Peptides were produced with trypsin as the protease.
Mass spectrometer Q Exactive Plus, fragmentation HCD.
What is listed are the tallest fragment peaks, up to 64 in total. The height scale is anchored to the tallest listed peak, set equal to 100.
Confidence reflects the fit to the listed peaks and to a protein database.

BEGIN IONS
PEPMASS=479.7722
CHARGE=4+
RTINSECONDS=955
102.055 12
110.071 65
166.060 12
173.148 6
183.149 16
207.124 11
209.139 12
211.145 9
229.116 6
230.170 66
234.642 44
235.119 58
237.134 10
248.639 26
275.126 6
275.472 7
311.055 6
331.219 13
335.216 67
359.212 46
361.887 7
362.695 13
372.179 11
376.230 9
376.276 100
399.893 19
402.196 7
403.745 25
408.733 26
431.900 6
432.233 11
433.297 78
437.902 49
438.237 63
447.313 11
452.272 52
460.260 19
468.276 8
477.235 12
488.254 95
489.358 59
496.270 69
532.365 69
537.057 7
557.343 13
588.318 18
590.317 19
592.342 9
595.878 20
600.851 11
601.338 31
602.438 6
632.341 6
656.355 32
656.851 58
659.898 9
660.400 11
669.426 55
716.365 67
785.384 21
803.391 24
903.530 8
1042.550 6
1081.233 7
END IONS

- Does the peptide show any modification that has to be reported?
  Yes. What should be reported: a TMT 6/10/11-plex tag on the N-terminus and a TMT 6/10/11-plex tag on K13.

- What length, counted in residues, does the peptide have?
  It contains 13 residues.

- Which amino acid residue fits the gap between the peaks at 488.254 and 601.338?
  The match is leucine or isoleucine (L/I): gap 113.084, residue mass 113.084.

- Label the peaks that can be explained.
  376.28 → y1 +K[TMT6plex]
433.30 → y2 +G
532.37 → y3 +V
669.43 → y4 +H
335.22 → y4(2+)
403.75 → y5(2+) +H
903.53 → y6 +P
452.27 → y6(2+)
557.34 → y8(2+) +PL
600.85 → y9(2+) +S
359.21 → b1 +[TMT6plex]-E
488.25 → b2 +E
601.34 → b3 +I
716.37 → b4 +D
803.39 → b5 +S
592.34 → y9-17(2+)
785.38 → b5-18
331.22 → a1
460.26 → a2
183.15 → internal-PL-28
207.12 → internal-PH-28
209.14 → internal-HV-28
211.15 → internal-PL
229.12 → internal-ID
235.12 → internal-PH
237.13 → internal-HV
275.13 → internal-HH
372.18 → internal-PHH
102.06 → E immonium
110.07 → H immonium
230.17 → whole tag

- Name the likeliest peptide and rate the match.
  [TMT6plex]-EEIDSPLPHHVGK[TMT6plex] (99%)

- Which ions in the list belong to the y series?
  y1, y2, y3, y4, y5, y6, y8 and y9.

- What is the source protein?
  Cadherin-5 (CDH5, Q8AYD0), residues 51 to 63.

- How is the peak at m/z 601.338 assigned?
  mz=601.338; ion=b3; description=the first 3 residues (EEI), charge 1+